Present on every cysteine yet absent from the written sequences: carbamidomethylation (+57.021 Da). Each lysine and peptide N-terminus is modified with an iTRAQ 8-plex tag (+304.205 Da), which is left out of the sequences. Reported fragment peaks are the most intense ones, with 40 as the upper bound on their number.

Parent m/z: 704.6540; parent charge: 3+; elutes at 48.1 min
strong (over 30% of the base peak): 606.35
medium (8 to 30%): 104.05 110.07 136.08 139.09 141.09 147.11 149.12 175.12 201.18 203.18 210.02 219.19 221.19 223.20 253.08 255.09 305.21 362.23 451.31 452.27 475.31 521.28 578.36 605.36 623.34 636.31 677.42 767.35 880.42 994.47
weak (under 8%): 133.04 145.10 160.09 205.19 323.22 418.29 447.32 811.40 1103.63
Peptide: FGNMGCM[+15.9949]GGLMDQAFR
P(correct): 95%
Also possible: FGNM[+15.9949]GCMGGLMDQAFR, 5%
Mods: oxidation on M7
Formula: C81[13C]7H138N25[15N]O26S4
Theoretical neutral mass: 2110.9364 Da
Share of listed intensity explained: 22%
Cleavages seen: 8 of 15
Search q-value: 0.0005
Order not shown by the fragments: F1-N3, M4-G5, C6-M7, Q13-F15
Peak identities, assuming the first: y1 175.12 | y4 521.28 | y5 636.31 | y6 767.35 | y7 880.42 | y9 994.47 | b3 623.34 | b5 811.40 | immonium M 104.05 | immonium C(cam) 133.04

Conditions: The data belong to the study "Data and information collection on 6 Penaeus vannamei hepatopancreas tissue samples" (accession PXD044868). The sample was prepared from Penaeus vannamei. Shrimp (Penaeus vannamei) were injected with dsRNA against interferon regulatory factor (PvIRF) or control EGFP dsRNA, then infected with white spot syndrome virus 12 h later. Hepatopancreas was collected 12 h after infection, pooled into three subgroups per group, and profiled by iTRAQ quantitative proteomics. The sample: material: hepatopancreas; treatment: white spot syndrome virus infection; time: 12 h post infection. The peptides come from proteins digested with trypsin. For these measurements the instrument was Q Exactive HF.